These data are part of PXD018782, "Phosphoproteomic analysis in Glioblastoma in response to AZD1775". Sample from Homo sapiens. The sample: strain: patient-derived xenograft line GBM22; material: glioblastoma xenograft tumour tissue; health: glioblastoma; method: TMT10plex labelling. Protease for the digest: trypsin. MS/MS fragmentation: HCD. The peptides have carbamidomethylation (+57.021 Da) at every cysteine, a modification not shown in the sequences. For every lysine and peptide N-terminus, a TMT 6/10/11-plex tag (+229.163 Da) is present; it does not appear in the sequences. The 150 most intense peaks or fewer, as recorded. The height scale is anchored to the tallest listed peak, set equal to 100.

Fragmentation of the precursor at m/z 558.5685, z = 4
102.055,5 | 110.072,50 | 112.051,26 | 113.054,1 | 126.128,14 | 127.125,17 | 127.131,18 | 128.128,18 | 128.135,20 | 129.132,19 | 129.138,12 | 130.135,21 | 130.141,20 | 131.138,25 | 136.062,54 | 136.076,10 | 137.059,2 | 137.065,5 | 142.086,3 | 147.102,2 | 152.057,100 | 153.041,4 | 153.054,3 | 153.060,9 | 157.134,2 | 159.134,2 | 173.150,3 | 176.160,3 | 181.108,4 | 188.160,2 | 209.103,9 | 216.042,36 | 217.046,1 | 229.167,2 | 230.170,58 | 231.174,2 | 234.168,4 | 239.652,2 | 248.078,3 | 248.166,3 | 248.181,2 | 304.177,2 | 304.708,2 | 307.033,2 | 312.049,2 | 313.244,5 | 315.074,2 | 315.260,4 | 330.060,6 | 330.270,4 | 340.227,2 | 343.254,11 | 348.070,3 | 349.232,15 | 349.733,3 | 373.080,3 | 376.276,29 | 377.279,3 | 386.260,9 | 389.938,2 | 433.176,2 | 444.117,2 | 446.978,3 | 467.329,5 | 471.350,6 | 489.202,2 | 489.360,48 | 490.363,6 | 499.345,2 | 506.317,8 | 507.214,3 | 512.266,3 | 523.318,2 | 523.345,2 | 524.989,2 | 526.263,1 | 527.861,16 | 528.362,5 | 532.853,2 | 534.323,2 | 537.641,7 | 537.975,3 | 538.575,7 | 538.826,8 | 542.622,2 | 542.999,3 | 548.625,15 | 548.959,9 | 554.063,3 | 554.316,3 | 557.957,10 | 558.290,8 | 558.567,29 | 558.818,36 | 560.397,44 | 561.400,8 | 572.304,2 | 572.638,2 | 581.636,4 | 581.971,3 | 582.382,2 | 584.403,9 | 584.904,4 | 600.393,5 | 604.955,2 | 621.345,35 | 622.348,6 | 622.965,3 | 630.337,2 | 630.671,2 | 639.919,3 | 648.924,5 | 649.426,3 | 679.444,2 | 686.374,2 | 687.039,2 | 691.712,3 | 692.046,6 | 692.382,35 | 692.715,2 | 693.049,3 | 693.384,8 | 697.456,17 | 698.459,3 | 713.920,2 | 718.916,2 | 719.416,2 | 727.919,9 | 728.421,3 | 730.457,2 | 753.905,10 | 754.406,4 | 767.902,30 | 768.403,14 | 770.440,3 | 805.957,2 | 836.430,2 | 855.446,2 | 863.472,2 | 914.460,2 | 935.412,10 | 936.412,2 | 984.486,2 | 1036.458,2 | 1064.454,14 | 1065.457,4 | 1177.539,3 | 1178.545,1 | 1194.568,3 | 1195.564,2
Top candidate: LYDAY[Phospho]ELKHALK
Reliability: 99%
Elemental formula: C93[13C]12H167N19[15N]3O28P; Bond coverage: 11 of 11; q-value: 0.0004; Source protein: Annexin A5 (ANXA5, P08758); Species: Homo sapiens; Neutral mass: 2230.245 Da
Annotation:
102.055: Imm-E
110.072: Imm-H
126.128: reporter
127.125: reporter
127.131: reporter
128.128: reporter
128.135: reporter
129.132: reporter
129.138: reporter
130.135: reporter
130.141: reporter
131.138: reporter
136.076: Imm-Y
181.108: int(HA-CO)
209.103: int(HA)
216.042: Imm-Y(ph)
217.046: Imm-Y(ph) 13C
230.170: cleaved tag
231.174: cleaved tag 13C
315.074: int(AY[Phospho])
315.260: a1
343.254: b1
349.232: y4²⁺
349.733: y4²⁺ 13C
373.080: int(Y[Phospho]E)
376.276: y1
377.279: y1 13C
389.938: y6³⁺
444.117: int(AY[Phospho]E)
471.350: y2-H2O
489.360: y2
490.363: y2 13C
506.317: b2
527.861: y5²⁺
528.362: y5²⁺ 13C
537.641: y9³⁺
537.975: y9³⁺ 13C
554.063: precursor-H2O⁴⁺
554.316: precursor-NH3⁴⁺
558.567: precursor⁴⁺
558.818: precursor⁴⁺ 13C
560.397: y3
561.400: y3 13C
581.636: b10³⁺
581.971: b10³⁺ 13C
582.382: int(ELK-H2O)
584.403: y6²⁺
584.904: y6²⁺ 13C
600.393: int(ELK)
621.345: b3
622.348: b3 13C
630.337: y11³⁺
630.671: y11³⁺ 13C
639.919: y7-H2O²⁺
648.924: y7²⁺
649.426: y7²⁺ 13C
679.444: y4-H2O
692.382: b4
693.384: b4 13C
697.456: y4
698.459: y4 13C
767.902: b8²⁺
768.403: b8²⁺ 13C
770.440: y8²⁺
805.957: y9²⁺
836.430: b9²⁺
863.472: y10²⁺
935.412: b5
936.412: b5 13C
1036.458: a6
1064.454: b6
1065.457: b6 13C
1177.539: b7
1178.545: b7 13C